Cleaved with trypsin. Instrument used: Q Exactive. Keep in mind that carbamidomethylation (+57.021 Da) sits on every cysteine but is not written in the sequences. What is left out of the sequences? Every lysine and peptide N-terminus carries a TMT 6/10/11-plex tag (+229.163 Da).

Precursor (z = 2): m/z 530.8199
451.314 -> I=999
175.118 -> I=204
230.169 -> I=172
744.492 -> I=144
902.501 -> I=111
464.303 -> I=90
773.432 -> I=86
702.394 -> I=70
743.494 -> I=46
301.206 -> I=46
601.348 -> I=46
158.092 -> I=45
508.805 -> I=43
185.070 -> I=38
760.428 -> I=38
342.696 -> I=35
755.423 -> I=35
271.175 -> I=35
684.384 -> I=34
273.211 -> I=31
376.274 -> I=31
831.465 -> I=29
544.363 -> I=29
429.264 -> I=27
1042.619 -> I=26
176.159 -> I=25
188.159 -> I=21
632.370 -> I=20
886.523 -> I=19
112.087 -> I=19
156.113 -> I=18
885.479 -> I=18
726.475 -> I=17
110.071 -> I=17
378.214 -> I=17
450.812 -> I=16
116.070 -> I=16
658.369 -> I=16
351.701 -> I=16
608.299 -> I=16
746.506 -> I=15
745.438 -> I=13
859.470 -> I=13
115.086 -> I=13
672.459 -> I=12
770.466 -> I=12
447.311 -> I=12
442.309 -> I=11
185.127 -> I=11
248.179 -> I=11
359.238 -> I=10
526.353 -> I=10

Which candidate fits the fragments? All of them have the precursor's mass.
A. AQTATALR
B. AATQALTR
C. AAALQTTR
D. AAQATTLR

Choose A, AQTATALR.

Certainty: high, 99%
Fragment ions:
- 112.087: imm(R-NH3)
- 158.092: y1-NH3
- 175.118: y1
- 230.169: tag ion
- 271.175: y2-NH3
- 273.211: a1
- 301.206: b1
- 359.238: y3
- 429.264: b2
- 601.348: b4
- 632.370: y6
- 684.384: b5-H2O
- 702.394: b5
- 745.438: a6
- 755.423: b6-H2O
- 760.428: y7
- 773.432: b6
- 886.523: b7